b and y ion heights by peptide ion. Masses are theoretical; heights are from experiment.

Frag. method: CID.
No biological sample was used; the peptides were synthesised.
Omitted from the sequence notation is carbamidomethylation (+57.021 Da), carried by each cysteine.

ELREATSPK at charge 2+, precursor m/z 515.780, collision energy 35
147.113 10 y(1)
243.134 7 b(2)
244.166 110 y(2)
252.145 5 y(5)^2+
300.161 2 b(5)^2+
331.198 46 y(3)
394.201 23 b(7)^2+
399.235 32 b(3)
432.245 16 y(4)
442.727 64 b(8)^2+
451.259 999 y(8)^2+
503.282 176 y(5)
528.278 39 b(4)
599.315 22 b(5)
632.325 33 y(6)
700.362 60 b(6)
787.394 210 b(7)
788.426 92 y(7)
884.447 41 b(8)
901.510 12 y(8)

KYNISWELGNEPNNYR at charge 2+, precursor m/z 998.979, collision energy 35
292.166 5 b(2)
338.182 31 y(2)
406.208 19 b(3)
452.225 38 y(3)
482.218 8 y(8)^2+
519.293 81 b(4)
538.760 8 y(9)^2+
546.280 7 b(9)^2+
566.268 38 y(4)
603.281 15 y(10)^2+
603.301 15 b(10)^2+
606.325 45 b(5)
663.321 999 y(5)
696.321 15 y(11)^2+
716.349 20 b(12)^2+
739.837 19 y(12)^2+
773.370 21 b(13)^2+
792.363 317 y(6)
792.404 317 b(6)
796.379 12 y(13)^2+
830.392 9 b(14)^2+
853.400 33 y(14)^2+
906.406 221 y(7)
911.923 13 b(15)^2+
921.446 241 b(7)
934.932 66 y(15)^2+
963.428 894 y(8)
1034.531 276 b(8)
1076.512 633 y(9)
1091.552 73 b(9)
1205.555 587 y(10)
1205.595 587 b(10)
1334.638 437 b(11)
1391.634 343 y(11)
1431.690 16 b(12)
1478.666 611 y(12)
1545.733 29 b(13)
1591.750 99 y(13)
1659.776 42 b(14)
1705.793 125 y(14)
1822.839 76 b(15)
1868.856 39 y(15)

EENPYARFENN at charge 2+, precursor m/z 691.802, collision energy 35
247.104 185 y(2)
259.092 159 b(2)
340.162 15 y(5)^2+
373.135 178 b(3)
376.146 107 y(3)
457.212 18 y(7)^2+
470.188 48 b(4)
504.233 80 b(8)^2+
505.738 452 y(8)^2+
523.215 266 y(4)
562.760 727 y(9)^2+
568.754 105 b(9)^2+
625.775 559 b(10)^2+
627.281 85 y(10)^2+
633.251 121 b(5)
679.316 611 y(5)
704.289 139 b(6)
750.353 422 y(6)
860.390 230 b(7)
913.416 132 y(7)
1007.458 204 b(8)
1010.469 999 y(8)
1124.512 276 y(9)
1136.501 398 b(9)
1250.544 39 b(10)
1253.555 5 y(10)

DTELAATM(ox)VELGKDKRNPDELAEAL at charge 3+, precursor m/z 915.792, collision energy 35
332.182 2 y(3)
346.124 140 b(3)
403.219 12 y(4)
459.209 79 b(4)
516.303 15 y(5)
530.246 100 b(5)
564.288 24 y(10)^2+
601.283 57 b(6)
628.336 126 y(11)^2+
645.345 69 y(6)
688.342 39 b(13)^2+
702.330 62 b(7)
760.372 33 y(7)
778.407 105 y(14)^2+
809.903 92 b(15)^2+
834.949 121 y(15)^2+
887.954 365 b(16)^2+
899.471 154 y(16)^2+
944.975 35 b(17)^2+
948.434 88 b(9)
949.005 88 y(17)^2+
993.502 56 b(18)^2+
1022.523 111 y(18)^2+
1051.015 94 b(19)^2+
1073.046 513 y(19)^2+
1077.477 51 b(10)
1108.565 809 y(20)^2+
1115.536 95 b(20)^2+
1127.569 54 y(10)
1144.084 999 y(21)^2+
1172.078 201 b(21)^2+
1190.561 74 b(11)
1200.626 414 y(22)^2+
1207.597 308 b(22)^2+
1247.582 27 b(12)
1255.664 99 y(11)
1265.147 148 y(23)^2+
1272.118 140 b(23)^2+
1307.637 51 b(24)^2+
1315.671 34 y(24)^2+
1370.691 17 y(12)
1375.677 6 b(13)
1490.704 53 b(14)
1498.786 6 y(13)
1555.807 3 y(14)
1668.891 2 y(15)

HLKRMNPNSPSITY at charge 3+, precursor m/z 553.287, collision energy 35
182.081 116 y(1)
251.150 7 b(2)
268.177 1 b(4)^2+
283.129 220 y(2)
333.697 1 b(5)^2+
379.245 2 b(3)
390.719 6 b(6)^2+
396.213 7 y(3)
439.245 2 b(7)^2+
496.266 9 b(8)^2+
535.346 14 b(4)
539.782 20 b(9)^2+
580.298 14 y(5)
588.309 4 b(10)^2+
631.825 56 b(11)^2+
640.309 1 y(11)^2+
666.387 1 b(5)
667.330 2 y(6)
688.367 802 b(12)^2+
704.356 2 y(12)^2+
738.891 999 b(13)^2+
760.898 1 y(13)^2+
780.430 2 b(6)
781.373 1 y(7)
877.482 1 b(7)
878.425 1 y(8)
991.525 1 b(8)
992.468 1 y(9)
1078.557 1 b(9)

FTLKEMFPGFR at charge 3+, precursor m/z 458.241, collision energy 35
175.119 7 y(1)
190.108 1 y(3)^2+
238.634 740 y(4)^2+
249.123 52 b(2)
310.176 1 b(5)^2+
312.169 55 y(5)^2+
322.187 22 y(2)
362.207 47 b(3)
375.696 33 b(6)^2+
377.689 2 y(6)^2+
379.209 192 y(3)
442.210 8 y(7)^2+
449.231 498 b(7)^2+
476.262 999 y(4)
490.302 9 b(4)
497.757 55 b(8)^2+
506.258 17 y(8)^2+
526.268 2 b(9)^2+
562.800 184 y(9)^2+
599.802 2 b(10)^2+
613.324 58 y(10)^2+
619.345 17 b(5)
623.330 29 y(5)
750.385 161 b(6)
754.370 1 y(6)
883.413 2 y(7)
897.454 284 b(7)

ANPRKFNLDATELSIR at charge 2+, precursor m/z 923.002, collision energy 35
283.140 1 b(3)
288.203 4 y(2)
375.235 20 y(3)
439.241 44 b(4)
471.269 21 b(8)^2+
488.319 208 y(4)
509.282 2 y(9)^2+
564.301 7 b(10)^2+
566.304 4 y(10)^2+
567.336 27 b(5)
614.825 5 b(11)^2+
617.362 28 y(5)
679.347 23 b(12)^2+
703.886 34 y(12)^2+
714.405 18 b(6)
718.409 42 y(6)
735.889 12 b(13)^2+
779.405 11 b(14)^2+
781.936 8 y(13)^2+
789.446 999 y(7)
828.448 41 b(7)
830.462 264 y(14)^2+
835.947 12 b(15)^2+
887.484 44 y(15)^2+
904.473 116 y(8)
941.532 37 b(8)
1017.557 61 y(9)
1056.558 994 b(9)
1127.596 30 b(10)
1131.600 108 y(10)
1228.643 14 b(11)
1278.669 161 y(11)
1357.686 213 b(12)
1406.764 173 y(12)
1470.770 34 b(13)
1557.802 17 b(14)
1562.865 1 y(13)
1659.918 1 y(14)
1670.886 63 b(15)

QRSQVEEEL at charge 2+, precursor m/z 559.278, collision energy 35
261.145 63 y(2)
285.167 53 b(2)
300.167 2 b(5)^2+
364.688 13 b(6)^2+
372.199 82 b(3)
390.187 56 y(3)
429.209 107 b(7)^2+
493.731 999 b(8)^2+
495.249 17 y(8)^2+
500.258 49 b(4)
519.230 126 y(4)
599.326 258 b(5)
618.298 26 y(5)
728.369 194 b(6)
746.357 8 y(6)
833.389 48 y(7)
857.411 251 b(7)
986.454 62 b(8)
989.490 2 y(8)

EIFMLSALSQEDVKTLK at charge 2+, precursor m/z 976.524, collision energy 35
361.245 136 y(3)
390.202 109 b(3)
480.772 12 y(8)^2+
489.340 175 y(4)
521.243 77 b(4)
524.288 25 y(9)^2+
588.408 207 y(5)
616.348 119 y(11)^2+
634.327 94 b(5)
703.435 209 y(6)
716.406 166 y(13)^2+
721.359 80 b(6)
781.927 263 y(14)^2+
792.396 174 b(7)
796.405 27 b(14)^2+
832.477 208 y(7)
846.929 135 b(15)^2+
855.461 379 y(15)^2+
903.471 121 b(16)^2+
905.480 284 b(8)
912.003 176 y(16)^2+
960.536 349 y(8)
992.512 62 b(9)
1047.568 999 y(9)
1120.571 35 b(10)
1160.652 717 y(10)
1231.689 466 y(11)
1249.613 83 b(11)
1318.721 890 y(12)
1364.640 98 b(12)
1431.805 178 y(13)
1463.709 113 b(13)
1562.846 82 y(14)
1591.804 14 b(14)
1692.851 79 b(15)
1709.914 41 y(15)
1805.935 84 b(16)